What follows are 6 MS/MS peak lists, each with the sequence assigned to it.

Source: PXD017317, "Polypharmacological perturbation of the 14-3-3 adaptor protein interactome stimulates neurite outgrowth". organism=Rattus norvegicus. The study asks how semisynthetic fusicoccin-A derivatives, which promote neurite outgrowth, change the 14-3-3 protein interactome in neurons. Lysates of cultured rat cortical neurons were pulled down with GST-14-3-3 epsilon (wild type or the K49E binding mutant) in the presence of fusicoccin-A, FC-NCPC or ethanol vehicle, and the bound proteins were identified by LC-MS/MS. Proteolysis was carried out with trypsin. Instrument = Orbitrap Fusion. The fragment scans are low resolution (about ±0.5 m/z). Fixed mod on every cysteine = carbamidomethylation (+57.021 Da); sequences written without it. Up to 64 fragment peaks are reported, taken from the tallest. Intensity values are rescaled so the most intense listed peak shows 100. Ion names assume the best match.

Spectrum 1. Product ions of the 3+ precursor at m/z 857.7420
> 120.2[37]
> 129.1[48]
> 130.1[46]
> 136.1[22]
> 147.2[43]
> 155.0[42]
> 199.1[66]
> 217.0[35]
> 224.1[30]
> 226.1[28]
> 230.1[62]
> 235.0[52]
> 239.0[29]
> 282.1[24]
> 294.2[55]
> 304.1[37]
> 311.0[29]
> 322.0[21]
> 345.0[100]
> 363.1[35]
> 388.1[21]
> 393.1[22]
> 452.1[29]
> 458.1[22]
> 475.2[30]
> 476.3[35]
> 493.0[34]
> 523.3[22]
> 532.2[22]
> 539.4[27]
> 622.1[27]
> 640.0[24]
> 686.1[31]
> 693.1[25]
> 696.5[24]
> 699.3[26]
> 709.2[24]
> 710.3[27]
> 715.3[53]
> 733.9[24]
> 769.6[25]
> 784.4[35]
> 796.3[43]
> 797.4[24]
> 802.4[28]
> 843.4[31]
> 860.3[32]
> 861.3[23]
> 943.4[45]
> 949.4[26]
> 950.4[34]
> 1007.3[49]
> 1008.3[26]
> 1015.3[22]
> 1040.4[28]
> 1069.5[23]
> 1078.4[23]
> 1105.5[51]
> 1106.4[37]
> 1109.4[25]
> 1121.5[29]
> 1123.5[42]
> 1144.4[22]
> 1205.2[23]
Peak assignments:
| m/z | ion |
|---|---|
| 147.2 | y1 +K |
| 294.2 | y2 +M(ox) |
| 452.1 | y4 +SA |
| 686.1 | y6 +FS |
| 860.3 | y8 +SS |
| 1007.3 | y9 +F |
| 235.0 | b2 +HP |
| 363.1 | b3 +Q |
| 715.3 | b7 |
| 802.4 | b8 +S |
| 949.4 | b9 +F |
| 475.2 | b9++ |
| 1123.5 | b11 +SS |
| 943.4 | b19++ |
| 129.1 | y1-H2O |
| 217.0 | b2-H2O |
| 784.4 | b8-H2O |
| 1105.5 | y22++ or b11-H2O |
| 1008.3 | y9 13C |
Ranking: {"HPQPLAASFSSPGSSLFSSFSSAM(ox)K": "confident"}

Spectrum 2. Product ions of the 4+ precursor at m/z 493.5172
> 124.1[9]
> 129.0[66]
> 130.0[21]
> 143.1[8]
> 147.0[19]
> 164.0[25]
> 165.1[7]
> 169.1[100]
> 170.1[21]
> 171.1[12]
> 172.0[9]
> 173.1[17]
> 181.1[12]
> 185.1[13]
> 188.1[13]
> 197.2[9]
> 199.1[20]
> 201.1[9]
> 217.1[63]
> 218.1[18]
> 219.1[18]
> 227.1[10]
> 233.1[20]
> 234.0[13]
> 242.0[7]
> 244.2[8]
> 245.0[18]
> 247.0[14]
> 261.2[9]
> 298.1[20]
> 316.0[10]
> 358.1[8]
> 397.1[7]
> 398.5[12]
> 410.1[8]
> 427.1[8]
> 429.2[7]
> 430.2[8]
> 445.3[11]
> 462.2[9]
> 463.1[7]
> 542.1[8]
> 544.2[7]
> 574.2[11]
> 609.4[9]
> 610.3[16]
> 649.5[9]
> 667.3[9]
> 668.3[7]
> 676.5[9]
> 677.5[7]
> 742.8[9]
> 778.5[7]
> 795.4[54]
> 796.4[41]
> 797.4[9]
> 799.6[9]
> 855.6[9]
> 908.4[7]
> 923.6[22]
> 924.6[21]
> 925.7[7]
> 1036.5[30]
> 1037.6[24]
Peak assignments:
| m/z | ion |
|---|---|
| 147.0 | y1 +K |
| 218.1 | y2 +A |
| 445.3 | y4 +QV |
| 542.1 | y5 +P |
| 795.4 | y7 +PR |
| 923.6 | y8 +K |
| 462.2 | y8++ |
| 1036.5 | y9 +I |
| 676.5 | y12++ +DTV |
| 799.6 | y14++ +DM |
| 245.0 | b2 +LM |
| 129.0 | y1-H2O |
| 427.1 | y4-H2O |
| 778.5 | y7-NH3 |
| 227.1 | b2-H2O |
| 217.1 | a2 |
| 1037.6 | y9 13C |
Ranking: {"LMEDMDTVIKPRPQVAK": "confident"}

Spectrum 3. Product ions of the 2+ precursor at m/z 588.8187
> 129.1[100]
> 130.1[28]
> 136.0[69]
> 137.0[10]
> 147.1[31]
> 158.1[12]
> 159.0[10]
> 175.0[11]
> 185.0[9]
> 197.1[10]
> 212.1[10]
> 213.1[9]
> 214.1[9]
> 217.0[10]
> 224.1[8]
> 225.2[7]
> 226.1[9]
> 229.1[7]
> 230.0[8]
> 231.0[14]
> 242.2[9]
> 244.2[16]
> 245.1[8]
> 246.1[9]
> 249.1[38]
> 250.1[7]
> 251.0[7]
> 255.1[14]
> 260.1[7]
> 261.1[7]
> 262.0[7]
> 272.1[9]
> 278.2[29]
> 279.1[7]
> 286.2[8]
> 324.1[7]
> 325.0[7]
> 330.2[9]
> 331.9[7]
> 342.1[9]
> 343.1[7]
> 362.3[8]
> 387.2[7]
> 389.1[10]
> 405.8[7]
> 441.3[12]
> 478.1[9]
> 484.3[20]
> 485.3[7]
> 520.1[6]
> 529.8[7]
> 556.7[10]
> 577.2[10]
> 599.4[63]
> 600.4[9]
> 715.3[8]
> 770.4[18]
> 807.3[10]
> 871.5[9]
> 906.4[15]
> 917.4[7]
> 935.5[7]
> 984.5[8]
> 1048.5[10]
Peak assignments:
| m/z | ion |
|---|---|
| 147.1 | y1 +K |
| 278.2 | y2 +M |
| 478.1 | y4 +AE |
| 577.2 | y5 +V |
| 807.3 | y7 +TE |
| 935.5 | y8 +Q |
| 1048.5 | y9 +L |
| 242.2 | b2 +KL |
| 770.4 | b7 |
| 129.1 | y1-H2O |
| 260.1 | y2-H2O |
| 389.1 | y3-H2O |
| 917.4 | y8-H2O |
| 224.1 | b2-H2O |
| 214.1 | a2 |
| 871.5 | a8 |
Ranking: {"KLQTEVAEMK": "confident"}

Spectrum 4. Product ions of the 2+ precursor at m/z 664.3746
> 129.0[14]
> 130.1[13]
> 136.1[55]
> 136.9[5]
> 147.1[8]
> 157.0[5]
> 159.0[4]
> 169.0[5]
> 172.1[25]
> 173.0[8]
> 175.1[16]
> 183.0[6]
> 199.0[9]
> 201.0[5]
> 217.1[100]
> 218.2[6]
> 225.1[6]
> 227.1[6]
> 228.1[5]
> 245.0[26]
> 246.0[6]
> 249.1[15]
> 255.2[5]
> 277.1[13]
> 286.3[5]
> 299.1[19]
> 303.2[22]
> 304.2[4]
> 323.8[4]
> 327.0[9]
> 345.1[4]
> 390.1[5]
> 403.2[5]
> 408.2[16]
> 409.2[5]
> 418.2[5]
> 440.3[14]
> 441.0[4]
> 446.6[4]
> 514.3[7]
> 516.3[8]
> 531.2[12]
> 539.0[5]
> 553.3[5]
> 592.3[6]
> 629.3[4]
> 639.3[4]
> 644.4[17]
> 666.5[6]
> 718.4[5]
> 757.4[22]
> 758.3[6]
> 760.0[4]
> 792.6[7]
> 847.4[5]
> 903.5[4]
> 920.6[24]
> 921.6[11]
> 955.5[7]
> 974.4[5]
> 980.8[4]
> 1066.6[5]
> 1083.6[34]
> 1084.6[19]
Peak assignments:
| m/z | ion |
|---|---|
| 147.1 | y1 +K |
| 303.2 | y2 +R |
| 418.2 | y3 +D |
| 531.2 | y4 +L |
| 644.4 | y5 +L |
| 757.4 | y6 +L |
| 920.6 | y7 +Y |
| 1083.6 | y8 +Y |
| 245.0 | b2 +MI |
| 408.2 | b3 +Y |
| 129.0 | y1-H2O |
| 514.3 | y4-NH3 |
| 903.5 | y7-NH3 |
| 1066.6 | y8-NH3 |
| 227.1 | b2-H2O |
| 390.1 | b3-H2O |
| 553.3 | b4-H2O |
| 217.1 | a2 |
| 136.1 | imm Y |
| 409.2 | b3 13C |
| 758.3 | y6 13C |
| 921.6 | y7 13C |
| 1084.6 | y8 13C |
Ranking: {"MIYYLLLDRK": "confident"}

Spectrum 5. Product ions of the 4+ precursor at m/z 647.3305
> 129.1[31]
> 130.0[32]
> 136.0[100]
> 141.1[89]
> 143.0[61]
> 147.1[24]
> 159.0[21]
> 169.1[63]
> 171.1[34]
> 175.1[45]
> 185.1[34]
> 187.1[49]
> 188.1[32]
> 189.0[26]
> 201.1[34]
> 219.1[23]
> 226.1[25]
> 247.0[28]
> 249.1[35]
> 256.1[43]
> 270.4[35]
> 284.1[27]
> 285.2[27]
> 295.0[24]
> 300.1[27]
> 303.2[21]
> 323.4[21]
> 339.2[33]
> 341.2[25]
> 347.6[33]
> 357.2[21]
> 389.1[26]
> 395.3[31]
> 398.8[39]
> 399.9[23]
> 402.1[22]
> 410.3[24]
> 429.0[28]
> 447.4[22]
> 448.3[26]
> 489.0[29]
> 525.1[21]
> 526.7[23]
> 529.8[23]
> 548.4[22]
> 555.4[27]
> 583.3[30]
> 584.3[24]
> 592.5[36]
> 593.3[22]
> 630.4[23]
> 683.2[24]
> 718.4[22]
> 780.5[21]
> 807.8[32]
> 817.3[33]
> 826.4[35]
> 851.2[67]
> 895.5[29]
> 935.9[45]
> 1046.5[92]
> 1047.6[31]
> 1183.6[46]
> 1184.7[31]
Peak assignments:
| m/z | ion |
|---|---|
| 175.1 | y1 +R |
| 303.2 | y2 +K |
| 402.1 | y3 +V |
| 270.4 | y4++ +H |
| 826.4 | y7 +SLS |
| 1046.5 | y9 +GY |
| 1183.6 | y10 +H |
| 592.5 | y10++ |
| 807.8 | y14++ |
| 851.2 | y15++ +S |
| 935.9 | y17++ +GL |
| 247.0 | b2 +MD |
| 219.1 | a2 |
| 136.0 | imm Y |
| 1047.6 | y9 13C |
| 1184.7 | y10 13C |
Ranking: {"MDPASTLGLSTESIHGYSLSHVKR": "fairly confident"}

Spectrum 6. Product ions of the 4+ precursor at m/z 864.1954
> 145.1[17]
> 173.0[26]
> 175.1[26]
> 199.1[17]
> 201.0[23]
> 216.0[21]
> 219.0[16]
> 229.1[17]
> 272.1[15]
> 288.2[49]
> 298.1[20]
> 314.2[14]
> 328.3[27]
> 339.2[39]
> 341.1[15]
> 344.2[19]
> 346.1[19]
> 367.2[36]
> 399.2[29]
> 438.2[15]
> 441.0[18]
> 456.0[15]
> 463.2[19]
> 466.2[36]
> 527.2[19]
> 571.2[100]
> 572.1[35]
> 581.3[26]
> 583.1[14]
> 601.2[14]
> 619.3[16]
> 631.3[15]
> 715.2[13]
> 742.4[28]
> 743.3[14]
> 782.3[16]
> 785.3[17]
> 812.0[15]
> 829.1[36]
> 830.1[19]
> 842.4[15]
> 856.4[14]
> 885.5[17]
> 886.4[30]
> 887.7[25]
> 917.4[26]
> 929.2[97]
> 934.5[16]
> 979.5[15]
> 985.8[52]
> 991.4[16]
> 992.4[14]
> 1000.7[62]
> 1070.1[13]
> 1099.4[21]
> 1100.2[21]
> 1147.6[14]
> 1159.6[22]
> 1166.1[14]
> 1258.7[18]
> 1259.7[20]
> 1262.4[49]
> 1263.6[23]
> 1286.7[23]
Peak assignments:
| m/z | ion |
|---|---|
| 175.1 | y1 +R |
| 571.2 | y4 +PIW |
| 842.4 | y6 +RD |
| 785.3 | y13++ |
| 829.1 | y14++ +S |
| 885.5 | y15++ +L |
| 929.2 | y16++ +S |
| 985.8 | y17++ +L |
| 1099.4 | y19++ +DL |
| 201.0 | b2 +LS |
| 272.1 | b3 +A |
| 601.2 | b6 +DVD |
| 583.1 | b6-H2O |
| 979.5 | b10-H2O |
| 173.0 | a2 |
| 572.1 | y4 13C |
Ranking: {"LSADVDPLSVQMDLLSLSSQTPSLNRDPIWR": "fairly confident"}